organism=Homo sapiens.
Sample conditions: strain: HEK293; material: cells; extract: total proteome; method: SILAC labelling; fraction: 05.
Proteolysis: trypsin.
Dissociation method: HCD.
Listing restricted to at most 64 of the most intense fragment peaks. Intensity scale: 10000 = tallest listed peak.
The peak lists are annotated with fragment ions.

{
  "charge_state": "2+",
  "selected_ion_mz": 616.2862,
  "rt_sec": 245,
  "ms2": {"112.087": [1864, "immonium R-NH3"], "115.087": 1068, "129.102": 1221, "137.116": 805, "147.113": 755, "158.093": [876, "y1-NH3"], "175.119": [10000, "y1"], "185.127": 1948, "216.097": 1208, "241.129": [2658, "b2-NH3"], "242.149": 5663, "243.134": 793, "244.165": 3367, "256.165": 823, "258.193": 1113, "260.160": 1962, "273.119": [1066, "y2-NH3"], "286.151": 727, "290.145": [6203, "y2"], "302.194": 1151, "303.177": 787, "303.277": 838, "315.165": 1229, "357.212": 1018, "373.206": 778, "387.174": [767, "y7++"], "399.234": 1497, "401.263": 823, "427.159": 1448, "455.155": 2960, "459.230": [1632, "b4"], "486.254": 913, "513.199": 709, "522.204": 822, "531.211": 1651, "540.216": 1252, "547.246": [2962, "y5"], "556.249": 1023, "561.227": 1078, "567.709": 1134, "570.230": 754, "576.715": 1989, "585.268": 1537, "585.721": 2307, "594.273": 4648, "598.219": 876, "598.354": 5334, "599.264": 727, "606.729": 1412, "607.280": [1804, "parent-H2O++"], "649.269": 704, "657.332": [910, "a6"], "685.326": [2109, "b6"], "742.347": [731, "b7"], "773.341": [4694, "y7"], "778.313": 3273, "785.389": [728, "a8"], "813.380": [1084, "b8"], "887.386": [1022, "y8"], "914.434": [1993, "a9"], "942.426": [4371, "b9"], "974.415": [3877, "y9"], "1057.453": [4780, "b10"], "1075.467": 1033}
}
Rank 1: TRSNPEGAEDR 99%
PTMs: none
Matched intensity: 46%
Bond coverage: 8 of 10
Taxon: Homo sapiens
Measured neutral mass: 1230.558 Da